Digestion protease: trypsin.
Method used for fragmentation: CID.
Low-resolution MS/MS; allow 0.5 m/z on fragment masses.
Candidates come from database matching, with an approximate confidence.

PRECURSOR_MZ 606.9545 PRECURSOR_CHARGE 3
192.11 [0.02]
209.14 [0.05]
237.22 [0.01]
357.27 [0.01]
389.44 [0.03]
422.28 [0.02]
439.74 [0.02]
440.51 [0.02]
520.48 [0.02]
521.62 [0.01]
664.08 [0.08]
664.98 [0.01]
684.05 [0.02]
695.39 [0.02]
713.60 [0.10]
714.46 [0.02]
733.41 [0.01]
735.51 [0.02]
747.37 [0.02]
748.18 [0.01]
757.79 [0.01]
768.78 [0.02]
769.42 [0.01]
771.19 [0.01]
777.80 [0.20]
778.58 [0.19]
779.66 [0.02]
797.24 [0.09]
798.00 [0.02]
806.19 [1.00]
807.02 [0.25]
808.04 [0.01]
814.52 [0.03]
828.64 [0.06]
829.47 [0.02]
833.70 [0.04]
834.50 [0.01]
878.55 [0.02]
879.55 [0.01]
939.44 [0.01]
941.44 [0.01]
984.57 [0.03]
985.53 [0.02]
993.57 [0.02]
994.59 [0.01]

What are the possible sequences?
AHPFNQMDTPEEFKK (confidence 0.99)

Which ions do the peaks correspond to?
192.11	b2-NH3
209.14	b2
389.44	y6++
439.74	y7++
695.39	b6
797.24	y13-H2O++
806.19	y13++
878.55	y7
879.55	y7 M+1
941.44	b8
993.57	y8
994.59	y8 M+1